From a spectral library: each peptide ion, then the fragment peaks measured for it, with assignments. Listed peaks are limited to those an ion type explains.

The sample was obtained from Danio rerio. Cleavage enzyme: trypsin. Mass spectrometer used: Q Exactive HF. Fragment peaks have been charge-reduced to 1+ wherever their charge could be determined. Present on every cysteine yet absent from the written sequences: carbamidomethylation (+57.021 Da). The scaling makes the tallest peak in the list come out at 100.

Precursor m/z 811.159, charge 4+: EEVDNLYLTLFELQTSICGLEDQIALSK
Mz=234.146 y=49 annotation=y2
Mz=242.151 y=13 annotation=int LQ
Mz=259.094 y=12 annotation=b2
Mz=277.119 y=18 annotation=int FE
Mz=331.143 y=10 annotation=int ICG
Mz=347.230 y=29 annotation=y3
Mz=390.199 y=19 annotation=int LFE
Mz=418.267 y=44 annotation=y4
Mz=531.350 y=17 annotation=y5
Mz=569.219 y=11 annotation=b5-H2O
Mz=659.406 y=16 annotation=y6
Mz=682.302 y=61 annotation=b6-H2O
Mz=700.313 y=33 annotation=b6
Mz=774.436 y=46 annotation=y7
Mz=845.372 y=13 annotation=b7-H2O
Mz=846.358 y=23 annotation=b7-NH3
Mz=863.375 y=17 annotation=b7
Mz=888.448 y=12 annotation=y16++
Mz=903.478 y=92 annotation=y8
Mz=1016.551 y=16 annotation=y9
Mz=1059.492 y=28 annotation=b9-H2O
Mz=1073.590 y=47 annotation=y10
Mz=1172.605 y=14 annotation=b10-H2O
Mz=1190.604 y=12 annotation=b10
Mz=1216.587 y=11 annotation=y11-NH3
Mz=1233.616 y=100 annotation=y11
Mz=1346.685 y=13 annotation=y12
Mz=1433.710 y=11 annotation=y13
Mz=1434.725 y=13 annotation=y13 isotope
Certainty: 0.99

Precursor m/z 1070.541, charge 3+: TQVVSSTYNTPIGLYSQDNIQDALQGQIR
Mz=230.114 y=45 annotation=b2
Mz=288.203 y=13 annotation=y2
Mz=329.183 y=46 annotation=b3
Mz=428.252 y=10 annotation=b4
Mz=445.168 y=7 annotation=int SQDN
Mz=473.285 y=55 annotation=y4
Mz=601.341 y=51 annotation=y5
Mz=714.433 y=28 annotation=y6
Mz=785.468 y=47 annotation=y7
Mz=848.415 y=7 annotation=b8-H2O
Mz=900.488 y=52 annotation=y8
Mz=963.456 y=6 annotation=b9-NH3
Mz=980.475 y=8 annotation=b9
Mz=1011.515 y=7 annotation=y9-NH3
Mz=1028.551 y=100 annotation=y9
Mz=1063.521 y=8 annotation=b10-H2O
Mz=1081.511 y=31 annotation=b10
Mz=1141.624 y=19 annotation=y10
Mz=1255.669 y=24 annotation=y11
Mz=1370.694 y=32 annotation=y12
Mz=1585.775 y=36 annotation=y14
Mz=1748.853 y=9 annotation=y15
Mz=2129.101 y=28 annotation=y19
Certainty: 0.99